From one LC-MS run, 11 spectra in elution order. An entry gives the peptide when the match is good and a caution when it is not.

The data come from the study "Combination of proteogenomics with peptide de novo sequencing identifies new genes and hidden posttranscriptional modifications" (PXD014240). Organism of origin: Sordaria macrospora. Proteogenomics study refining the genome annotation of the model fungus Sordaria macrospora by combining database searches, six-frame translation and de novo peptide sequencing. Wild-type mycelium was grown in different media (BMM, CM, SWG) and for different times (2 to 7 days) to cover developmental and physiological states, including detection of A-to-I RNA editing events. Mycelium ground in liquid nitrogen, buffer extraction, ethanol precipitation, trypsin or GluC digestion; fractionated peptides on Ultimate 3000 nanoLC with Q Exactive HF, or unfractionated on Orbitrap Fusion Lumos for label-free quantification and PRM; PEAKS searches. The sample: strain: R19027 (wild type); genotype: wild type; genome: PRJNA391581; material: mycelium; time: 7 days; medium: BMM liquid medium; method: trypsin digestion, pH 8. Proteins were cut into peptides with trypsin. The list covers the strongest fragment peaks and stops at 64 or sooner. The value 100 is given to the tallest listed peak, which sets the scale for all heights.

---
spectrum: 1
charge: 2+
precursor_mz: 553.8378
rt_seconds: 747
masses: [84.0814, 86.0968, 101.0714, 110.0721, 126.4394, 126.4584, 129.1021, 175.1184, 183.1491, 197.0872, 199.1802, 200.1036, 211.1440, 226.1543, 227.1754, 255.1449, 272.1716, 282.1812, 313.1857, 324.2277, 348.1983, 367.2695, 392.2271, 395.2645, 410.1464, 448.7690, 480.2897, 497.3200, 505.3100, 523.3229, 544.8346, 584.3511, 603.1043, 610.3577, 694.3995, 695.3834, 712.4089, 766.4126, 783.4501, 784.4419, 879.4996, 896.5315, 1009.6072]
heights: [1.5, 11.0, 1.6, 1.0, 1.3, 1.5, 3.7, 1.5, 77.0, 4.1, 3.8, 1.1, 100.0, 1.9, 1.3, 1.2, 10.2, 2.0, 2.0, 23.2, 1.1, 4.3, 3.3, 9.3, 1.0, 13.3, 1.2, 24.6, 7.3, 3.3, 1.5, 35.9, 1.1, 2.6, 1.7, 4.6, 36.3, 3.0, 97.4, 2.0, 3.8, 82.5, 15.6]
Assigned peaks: none made
Call: none found

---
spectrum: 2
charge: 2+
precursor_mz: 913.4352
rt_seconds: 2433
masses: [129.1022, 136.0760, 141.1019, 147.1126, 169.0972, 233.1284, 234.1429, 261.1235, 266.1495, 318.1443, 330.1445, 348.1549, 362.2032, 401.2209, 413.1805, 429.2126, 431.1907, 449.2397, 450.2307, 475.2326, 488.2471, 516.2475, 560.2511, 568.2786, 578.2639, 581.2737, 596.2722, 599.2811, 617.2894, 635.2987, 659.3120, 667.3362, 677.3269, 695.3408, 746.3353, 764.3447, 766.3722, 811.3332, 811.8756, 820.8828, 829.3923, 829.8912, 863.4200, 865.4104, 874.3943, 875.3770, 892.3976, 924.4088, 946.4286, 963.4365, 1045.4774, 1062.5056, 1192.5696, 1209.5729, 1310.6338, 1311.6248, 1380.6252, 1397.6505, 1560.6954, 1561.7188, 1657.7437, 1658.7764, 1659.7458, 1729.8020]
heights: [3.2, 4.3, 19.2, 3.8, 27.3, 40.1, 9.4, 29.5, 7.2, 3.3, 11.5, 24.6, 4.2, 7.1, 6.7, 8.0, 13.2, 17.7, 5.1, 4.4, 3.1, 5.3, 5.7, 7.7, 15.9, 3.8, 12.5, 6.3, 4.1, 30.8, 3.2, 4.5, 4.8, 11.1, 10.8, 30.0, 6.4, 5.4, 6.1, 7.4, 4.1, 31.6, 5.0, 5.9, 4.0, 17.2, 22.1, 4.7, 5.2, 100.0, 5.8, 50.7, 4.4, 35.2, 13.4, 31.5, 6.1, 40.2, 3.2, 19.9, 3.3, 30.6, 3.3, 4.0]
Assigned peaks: none made
Call: unidentified

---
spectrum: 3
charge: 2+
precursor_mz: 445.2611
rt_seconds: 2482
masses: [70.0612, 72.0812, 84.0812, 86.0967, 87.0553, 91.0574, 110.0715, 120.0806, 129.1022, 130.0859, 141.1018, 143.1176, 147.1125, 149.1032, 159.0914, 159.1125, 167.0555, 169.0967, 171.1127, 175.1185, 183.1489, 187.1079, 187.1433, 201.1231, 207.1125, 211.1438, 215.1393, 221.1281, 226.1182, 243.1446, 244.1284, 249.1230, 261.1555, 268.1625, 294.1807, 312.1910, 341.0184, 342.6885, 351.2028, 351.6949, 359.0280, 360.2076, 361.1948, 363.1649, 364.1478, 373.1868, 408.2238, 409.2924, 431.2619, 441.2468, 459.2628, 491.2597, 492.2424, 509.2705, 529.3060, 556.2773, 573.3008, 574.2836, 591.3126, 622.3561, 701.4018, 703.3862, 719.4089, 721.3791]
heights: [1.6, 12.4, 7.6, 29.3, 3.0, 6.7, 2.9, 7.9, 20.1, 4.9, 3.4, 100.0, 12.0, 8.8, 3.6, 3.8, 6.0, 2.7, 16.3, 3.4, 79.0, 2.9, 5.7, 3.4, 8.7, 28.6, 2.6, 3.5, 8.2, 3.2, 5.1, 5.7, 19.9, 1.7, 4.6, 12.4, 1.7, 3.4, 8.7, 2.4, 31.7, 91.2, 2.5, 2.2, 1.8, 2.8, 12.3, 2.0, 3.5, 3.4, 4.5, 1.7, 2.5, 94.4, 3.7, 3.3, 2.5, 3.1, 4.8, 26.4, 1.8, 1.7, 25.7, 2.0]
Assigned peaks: none made
Call: no peptide assigned

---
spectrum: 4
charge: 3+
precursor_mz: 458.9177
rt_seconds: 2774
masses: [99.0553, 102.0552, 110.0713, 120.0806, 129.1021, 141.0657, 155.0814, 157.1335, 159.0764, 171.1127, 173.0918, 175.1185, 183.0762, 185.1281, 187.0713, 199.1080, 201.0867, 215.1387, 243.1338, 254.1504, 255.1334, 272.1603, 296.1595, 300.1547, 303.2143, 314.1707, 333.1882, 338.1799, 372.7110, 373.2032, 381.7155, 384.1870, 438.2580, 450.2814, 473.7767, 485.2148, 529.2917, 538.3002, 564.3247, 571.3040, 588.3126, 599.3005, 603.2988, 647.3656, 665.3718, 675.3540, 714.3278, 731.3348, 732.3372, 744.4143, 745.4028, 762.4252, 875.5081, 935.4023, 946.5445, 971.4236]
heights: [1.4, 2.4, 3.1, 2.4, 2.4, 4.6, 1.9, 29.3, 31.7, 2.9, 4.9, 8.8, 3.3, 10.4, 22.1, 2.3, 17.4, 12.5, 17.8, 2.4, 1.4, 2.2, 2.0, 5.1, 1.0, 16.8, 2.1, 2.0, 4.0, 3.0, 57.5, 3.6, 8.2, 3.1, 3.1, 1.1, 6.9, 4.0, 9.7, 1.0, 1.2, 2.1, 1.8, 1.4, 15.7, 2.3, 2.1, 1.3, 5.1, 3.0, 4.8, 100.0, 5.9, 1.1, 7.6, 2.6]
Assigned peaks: none made
Call: no confident match

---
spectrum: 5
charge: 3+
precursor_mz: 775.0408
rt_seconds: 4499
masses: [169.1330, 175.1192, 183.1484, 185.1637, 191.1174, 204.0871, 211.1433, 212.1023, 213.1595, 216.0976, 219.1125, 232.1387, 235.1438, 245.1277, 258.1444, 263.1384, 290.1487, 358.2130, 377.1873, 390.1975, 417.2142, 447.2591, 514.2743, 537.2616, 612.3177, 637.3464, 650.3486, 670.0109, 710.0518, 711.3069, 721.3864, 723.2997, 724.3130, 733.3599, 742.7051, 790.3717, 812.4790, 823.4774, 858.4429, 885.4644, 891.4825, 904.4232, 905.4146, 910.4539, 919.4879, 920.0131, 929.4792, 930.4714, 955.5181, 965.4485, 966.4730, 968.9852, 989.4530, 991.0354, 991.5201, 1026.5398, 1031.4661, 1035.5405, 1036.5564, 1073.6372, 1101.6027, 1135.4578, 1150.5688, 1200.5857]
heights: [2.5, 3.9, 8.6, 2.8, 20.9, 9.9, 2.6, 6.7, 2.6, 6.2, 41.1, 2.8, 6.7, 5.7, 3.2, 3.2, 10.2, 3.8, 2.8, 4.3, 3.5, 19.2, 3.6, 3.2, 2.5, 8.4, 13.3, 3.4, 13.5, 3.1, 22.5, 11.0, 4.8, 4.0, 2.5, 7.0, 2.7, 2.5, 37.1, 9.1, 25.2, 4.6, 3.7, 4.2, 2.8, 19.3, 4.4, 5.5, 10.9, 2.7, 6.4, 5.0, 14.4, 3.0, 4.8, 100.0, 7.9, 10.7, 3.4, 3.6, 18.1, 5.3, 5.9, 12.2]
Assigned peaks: none made
Call: no confident match

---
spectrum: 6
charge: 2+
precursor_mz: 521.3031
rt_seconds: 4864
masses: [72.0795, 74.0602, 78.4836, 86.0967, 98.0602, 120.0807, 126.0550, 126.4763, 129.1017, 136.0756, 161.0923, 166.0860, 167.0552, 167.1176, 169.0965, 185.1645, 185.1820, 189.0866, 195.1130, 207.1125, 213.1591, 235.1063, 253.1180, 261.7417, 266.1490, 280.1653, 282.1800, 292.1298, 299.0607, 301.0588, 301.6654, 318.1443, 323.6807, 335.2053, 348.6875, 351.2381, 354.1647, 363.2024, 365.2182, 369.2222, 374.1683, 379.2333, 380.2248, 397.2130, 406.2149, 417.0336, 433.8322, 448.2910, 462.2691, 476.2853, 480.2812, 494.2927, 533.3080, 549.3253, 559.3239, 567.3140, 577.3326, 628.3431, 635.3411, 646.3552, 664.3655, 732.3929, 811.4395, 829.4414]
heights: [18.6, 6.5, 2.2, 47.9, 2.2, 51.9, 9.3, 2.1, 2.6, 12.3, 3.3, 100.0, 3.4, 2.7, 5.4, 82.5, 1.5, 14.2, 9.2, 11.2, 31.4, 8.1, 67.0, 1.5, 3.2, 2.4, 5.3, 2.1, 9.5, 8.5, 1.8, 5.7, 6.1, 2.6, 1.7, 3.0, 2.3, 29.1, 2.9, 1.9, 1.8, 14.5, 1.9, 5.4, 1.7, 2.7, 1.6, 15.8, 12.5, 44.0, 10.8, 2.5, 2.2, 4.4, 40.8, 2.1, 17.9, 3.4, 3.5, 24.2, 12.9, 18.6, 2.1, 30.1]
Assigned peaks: none made
Call: unknown

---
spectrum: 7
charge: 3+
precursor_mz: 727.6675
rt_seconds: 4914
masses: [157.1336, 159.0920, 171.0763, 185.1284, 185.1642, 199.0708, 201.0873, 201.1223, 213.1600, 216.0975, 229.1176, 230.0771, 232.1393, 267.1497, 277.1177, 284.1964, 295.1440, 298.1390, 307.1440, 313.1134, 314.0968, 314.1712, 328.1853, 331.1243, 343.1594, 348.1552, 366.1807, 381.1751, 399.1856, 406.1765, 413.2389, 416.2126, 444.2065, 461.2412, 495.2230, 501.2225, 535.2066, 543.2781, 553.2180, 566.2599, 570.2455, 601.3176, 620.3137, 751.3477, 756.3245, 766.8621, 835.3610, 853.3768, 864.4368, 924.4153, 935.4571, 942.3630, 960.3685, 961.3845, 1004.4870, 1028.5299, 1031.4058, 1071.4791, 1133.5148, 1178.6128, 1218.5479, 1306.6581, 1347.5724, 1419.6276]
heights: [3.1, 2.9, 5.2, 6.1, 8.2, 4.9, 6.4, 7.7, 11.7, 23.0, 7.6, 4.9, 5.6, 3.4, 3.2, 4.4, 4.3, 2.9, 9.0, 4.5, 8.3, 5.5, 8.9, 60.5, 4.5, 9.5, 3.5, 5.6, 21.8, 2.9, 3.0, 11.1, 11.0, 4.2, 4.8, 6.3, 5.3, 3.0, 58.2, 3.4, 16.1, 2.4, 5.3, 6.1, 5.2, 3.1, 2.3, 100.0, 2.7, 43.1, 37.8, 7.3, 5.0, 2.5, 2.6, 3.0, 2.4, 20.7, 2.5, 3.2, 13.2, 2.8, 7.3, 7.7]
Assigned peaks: none made
Call: none found

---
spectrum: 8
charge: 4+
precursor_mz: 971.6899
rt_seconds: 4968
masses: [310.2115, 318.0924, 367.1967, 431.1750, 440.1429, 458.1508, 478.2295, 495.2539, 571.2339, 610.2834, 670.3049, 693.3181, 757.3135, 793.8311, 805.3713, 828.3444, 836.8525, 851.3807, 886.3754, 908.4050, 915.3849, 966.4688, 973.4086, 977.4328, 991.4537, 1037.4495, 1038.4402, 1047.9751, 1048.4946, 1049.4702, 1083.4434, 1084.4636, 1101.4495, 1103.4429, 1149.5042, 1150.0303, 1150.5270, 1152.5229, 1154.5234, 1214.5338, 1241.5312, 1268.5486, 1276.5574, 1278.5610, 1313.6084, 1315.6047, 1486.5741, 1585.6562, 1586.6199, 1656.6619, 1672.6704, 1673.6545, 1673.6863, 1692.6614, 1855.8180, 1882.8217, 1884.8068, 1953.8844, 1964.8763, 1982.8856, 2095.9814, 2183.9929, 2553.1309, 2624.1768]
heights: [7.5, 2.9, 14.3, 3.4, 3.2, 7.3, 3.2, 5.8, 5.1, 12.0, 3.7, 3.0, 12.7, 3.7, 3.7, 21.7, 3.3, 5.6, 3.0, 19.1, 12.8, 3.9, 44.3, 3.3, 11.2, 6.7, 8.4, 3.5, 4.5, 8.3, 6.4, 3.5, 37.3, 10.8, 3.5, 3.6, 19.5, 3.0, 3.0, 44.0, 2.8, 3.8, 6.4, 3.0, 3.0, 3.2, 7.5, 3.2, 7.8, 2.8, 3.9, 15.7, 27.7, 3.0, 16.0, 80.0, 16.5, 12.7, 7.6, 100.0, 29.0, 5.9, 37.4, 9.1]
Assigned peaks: none made
Call: unidentified

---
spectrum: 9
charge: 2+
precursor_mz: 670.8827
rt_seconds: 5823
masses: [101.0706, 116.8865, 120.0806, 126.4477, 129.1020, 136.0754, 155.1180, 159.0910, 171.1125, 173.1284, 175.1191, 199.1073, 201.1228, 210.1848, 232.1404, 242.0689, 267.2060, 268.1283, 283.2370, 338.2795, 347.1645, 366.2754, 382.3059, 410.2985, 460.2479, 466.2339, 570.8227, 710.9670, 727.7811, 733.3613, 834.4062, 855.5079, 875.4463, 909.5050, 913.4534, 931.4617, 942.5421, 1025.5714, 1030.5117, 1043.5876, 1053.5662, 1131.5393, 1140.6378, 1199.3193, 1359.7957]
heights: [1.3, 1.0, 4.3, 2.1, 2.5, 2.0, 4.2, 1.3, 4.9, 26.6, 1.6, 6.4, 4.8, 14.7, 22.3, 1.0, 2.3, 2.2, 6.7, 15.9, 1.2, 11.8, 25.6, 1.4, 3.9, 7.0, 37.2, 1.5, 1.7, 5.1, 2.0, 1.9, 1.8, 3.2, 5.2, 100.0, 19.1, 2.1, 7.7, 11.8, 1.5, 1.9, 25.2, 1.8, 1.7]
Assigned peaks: none made
Call: unknown

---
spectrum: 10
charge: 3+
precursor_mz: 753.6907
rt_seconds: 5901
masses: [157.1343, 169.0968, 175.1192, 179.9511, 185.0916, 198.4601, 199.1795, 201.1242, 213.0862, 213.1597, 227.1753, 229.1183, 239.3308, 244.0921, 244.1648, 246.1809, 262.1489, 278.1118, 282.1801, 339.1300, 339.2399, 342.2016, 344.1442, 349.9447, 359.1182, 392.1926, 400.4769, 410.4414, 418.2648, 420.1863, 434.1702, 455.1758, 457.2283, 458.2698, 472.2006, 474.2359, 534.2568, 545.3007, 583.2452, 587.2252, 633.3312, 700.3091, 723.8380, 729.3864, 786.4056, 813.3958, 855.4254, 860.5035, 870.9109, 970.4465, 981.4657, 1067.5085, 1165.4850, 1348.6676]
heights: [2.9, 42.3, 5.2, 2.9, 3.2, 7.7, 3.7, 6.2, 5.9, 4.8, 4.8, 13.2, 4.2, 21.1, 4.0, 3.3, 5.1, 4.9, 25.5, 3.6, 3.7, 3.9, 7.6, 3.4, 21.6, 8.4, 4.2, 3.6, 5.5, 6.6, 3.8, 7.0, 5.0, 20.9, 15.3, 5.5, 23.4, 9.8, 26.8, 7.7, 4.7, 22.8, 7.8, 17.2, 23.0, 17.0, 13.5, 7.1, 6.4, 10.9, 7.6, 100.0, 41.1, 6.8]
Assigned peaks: none made
Call: no reliable match

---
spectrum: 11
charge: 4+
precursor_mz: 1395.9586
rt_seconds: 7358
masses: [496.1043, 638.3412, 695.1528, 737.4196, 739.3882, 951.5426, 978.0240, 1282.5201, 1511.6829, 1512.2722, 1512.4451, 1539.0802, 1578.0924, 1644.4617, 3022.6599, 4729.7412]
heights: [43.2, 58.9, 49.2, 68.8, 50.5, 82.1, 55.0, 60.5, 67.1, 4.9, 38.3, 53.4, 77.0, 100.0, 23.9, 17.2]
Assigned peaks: none made
Call: no confident match